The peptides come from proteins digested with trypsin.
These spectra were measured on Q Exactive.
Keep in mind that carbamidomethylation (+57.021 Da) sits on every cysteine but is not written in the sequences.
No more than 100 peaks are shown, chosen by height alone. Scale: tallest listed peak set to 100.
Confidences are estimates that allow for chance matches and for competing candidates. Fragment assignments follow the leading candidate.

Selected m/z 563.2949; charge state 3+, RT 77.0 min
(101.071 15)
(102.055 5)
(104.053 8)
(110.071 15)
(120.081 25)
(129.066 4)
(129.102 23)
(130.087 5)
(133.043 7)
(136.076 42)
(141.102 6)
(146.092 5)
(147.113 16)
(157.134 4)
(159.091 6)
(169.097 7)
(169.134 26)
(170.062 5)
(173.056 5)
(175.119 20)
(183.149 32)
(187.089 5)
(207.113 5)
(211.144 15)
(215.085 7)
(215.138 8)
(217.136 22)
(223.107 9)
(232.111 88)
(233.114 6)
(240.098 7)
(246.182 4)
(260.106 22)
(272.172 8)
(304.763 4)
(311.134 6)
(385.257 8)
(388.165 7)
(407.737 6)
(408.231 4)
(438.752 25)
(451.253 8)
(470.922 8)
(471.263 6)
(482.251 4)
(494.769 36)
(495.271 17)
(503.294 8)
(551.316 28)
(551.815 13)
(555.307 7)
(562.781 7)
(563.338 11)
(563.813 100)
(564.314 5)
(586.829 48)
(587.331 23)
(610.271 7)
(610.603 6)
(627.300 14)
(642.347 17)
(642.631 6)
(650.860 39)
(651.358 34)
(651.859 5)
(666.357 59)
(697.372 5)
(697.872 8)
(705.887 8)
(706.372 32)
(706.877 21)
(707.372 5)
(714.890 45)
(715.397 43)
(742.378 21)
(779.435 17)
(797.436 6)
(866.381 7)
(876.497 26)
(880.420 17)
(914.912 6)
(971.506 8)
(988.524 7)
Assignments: immonium Q 101.071 | immonium F 120.081 | a1 133.043 | internal PA-CO 141.102 | internal PA 169.097 | y1 175.119 | a2 232.111 | a2+i 233.114 | b2 260.106 | y2 272.172 | b3 388.165 | y7²⁺ 407.737 | y8²⁺ 451.253 | y9²⁺ 494.769 | y9²⁺+i 495.271 | y10²⁺ 551.316 | y10²⁺+i 551.815 | y11²⁺ 586.829 | y11²⁺+i 587.331 | y12-NH3²⁺ 642.347 | y12²⁺ 650.860 | y12²⁺+i 651.358 | y12²⁺+2i 651.859 | y13-H2O²⁺ 705.887 | y13-NH3²⁺ 706.372 | y13-NH3²⁺+i 706.877 | y13²⁺ 714.890 | y13²⁺+i 715.397 | y7-NH3 797.436 | y9-NH3 971.506 | y9 988.524
Rank 1: CVQQAISSPAAFRPR [99%]
PTMs: only the fixed ones; Calculated monoisotopic mass: 1686.8624 Da; Precursor error: +0.3 ppm; Backbone bonds with an ion: 9 of 14; Order taken from the database: C1-V2, P9-R13